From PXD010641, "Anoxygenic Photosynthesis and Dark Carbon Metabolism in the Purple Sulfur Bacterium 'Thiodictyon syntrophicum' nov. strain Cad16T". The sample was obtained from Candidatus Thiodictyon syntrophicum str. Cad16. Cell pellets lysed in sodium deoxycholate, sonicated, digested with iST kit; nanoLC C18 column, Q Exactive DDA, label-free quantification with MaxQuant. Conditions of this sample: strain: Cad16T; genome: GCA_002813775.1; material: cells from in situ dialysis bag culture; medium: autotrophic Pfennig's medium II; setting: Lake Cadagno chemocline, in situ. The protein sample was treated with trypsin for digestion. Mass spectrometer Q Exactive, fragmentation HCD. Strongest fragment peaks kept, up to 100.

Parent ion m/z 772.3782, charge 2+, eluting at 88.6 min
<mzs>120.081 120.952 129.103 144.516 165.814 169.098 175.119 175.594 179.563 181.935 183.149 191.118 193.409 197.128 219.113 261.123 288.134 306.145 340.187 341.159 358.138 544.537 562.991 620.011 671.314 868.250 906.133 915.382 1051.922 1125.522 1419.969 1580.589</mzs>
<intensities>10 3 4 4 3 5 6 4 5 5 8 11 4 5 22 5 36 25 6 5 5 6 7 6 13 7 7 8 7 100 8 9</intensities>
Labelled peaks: 120.08 (F immonium), 175.12 (y1), 191.12 (a2), 219.11 (b2), 288.13 (b3-H2O), 306.15 (b3), 340.19 (internal PIE), 671.31 (y5), 915.38 (y7), 1125.52 (y9)
Putative peptide: AFSIPIEDFYEGR
How sure: 99%
Competing matches: none found
PTMs: none
Explained intensity: 66%
Backbone bonds with an ion: 6 of 12
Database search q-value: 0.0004
Organism: Candidatus Thiodictyon
Order taken from the database: A1-F2, P5-I6, E7-D8, F9-G12